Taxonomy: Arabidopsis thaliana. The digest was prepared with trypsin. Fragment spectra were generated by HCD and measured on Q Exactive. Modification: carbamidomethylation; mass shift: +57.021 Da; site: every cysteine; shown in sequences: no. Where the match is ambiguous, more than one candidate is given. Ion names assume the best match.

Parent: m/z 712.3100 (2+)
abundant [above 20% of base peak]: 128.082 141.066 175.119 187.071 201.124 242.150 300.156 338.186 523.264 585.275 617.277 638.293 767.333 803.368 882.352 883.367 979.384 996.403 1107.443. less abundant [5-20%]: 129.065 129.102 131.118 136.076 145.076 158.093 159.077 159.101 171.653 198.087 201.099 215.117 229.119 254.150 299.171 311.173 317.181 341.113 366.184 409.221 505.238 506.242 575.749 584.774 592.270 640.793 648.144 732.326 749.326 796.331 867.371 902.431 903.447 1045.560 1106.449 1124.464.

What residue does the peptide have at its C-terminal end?
Arginine (R).

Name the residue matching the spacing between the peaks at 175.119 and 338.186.
They sit 163.067 apart, and that matches tyrosine (Y) (residue mass 163.063).

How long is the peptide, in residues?
Peptide length = 12 residues.

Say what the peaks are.
175.119 [y1 +R], 338.186 [y2 +Y], 409.221 [y3 +A], 523.264 [y4 +N], 638.293 [y5 +D], 767.333 [y6 +E], 882.352 [y7 +D], 996.403 [y8 +N], 1124.464 [y9 +Q], 187.071 [b2 +AD], 300.156 [b3 +L], 158.093 [y1-17], 506.242 [y4-17], 749.326 [y6-18], 979.384 [y8-17], 1106.449 [y9-18], 1107.443 [y9-17], 159.077 [a2], 201.124 [internal-DL-28], 229.119 [internal-DL], 242.150 [internal-LQ], 136.076 [Y immonium]

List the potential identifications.
ADLQNDEDNAYR
Estimated confidence: 99%
Could also be: none found

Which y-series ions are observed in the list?
y1, y2, y3, y4, y5, y6, y7, y8 and y9.

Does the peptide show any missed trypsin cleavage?
The peptide contains none.

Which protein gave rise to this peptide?
Small ribosomal subunit protein eS1y (RPS3AB, Q42262), residues 71 to 82.